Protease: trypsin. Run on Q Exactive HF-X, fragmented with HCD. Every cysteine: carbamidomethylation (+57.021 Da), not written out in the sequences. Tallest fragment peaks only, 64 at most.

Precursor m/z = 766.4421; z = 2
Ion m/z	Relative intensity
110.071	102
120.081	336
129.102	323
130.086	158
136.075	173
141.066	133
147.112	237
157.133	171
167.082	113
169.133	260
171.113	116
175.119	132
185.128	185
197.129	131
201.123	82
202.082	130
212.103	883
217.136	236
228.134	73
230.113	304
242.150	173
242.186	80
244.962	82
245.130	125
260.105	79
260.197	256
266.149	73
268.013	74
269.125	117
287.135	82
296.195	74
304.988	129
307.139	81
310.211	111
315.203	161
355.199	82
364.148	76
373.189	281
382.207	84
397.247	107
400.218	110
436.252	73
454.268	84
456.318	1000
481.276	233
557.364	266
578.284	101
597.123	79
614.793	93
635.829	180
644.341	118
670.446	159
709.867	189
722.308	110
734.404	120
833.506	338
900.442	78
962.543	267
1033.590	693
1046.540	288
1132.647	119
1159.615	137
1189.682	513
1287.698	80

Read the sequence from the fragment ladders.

Converting the precursor at m/z 766.4421 (2+) to neutral mass gives 1530.870 Da.

y-ion series, C-terminus onward, starting at 19.018 (water plus a proton):
y1 147.112: +128.094 = K
y2 260.197: +113.085 = L/I
y4 456.318: +196.121 = a gap, perhaps P + V
y5 557.364: +101.046 = T
y6 670.446: +113.082 = L/I
y7 833.506: +163.060 = Y
y8 962.543: +129.037 = E
y9 1033.590: +71.047 = A
y10 1132.647: +99.057 = V
y11 1189.682: +57.035 = G
From the last y ion to the whole peptide (MH+): 342.19 = a gap, perhaps R + W

Start at 1.007 (a proton) and follow the b series from the N-terminus:
b 230.113: +229.106 = a gap, perhaps Q + T
b 400.218: +170.105 = a gap, perhaps A + V, or G + L/I

b 230.113 plus y 1189.682 differs from the neutral mass plus two protons by 113.09 = L/I

These steps get as far as (229.106 Da)LGVAEYLT(196.121 Da)LK, leaving the gaps open. L is written for L/I.

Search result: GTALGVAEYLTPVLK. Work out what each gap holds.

- GTA: calculated 229.106, observed 229.106
- PV: calculated 196.121, observed 196.121
The whole peptide comes to 1530.866 Da, against 1530.870 measured.

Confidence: 99%
Assigned peaks:
456.32 y4+
212.10 b3-H2O+
1033.59 y9+
1189.68 y11+
833.51 y7+
129.10 y1-H2O+
230.11 b3+
962.54 y8+
557.36 y5+
169.13 int PV-CO
260.20 y2+
147.11 y1+
481.28 b6-H2O+
185.13 int AL
136.08 imm(Y)
242.15 int ALG
157.13 int AL-CO
670.45 y6+
130.09 y1-NH3+
141.07 b2-H2O+
197.13 int PV
1132.65 y10+
171.11 int LG
310.21 int PVL
400.22 b5+
382.21 b5-H2O+
242.19 y2-H2O+
364.15 int AEY
228.13 int GVA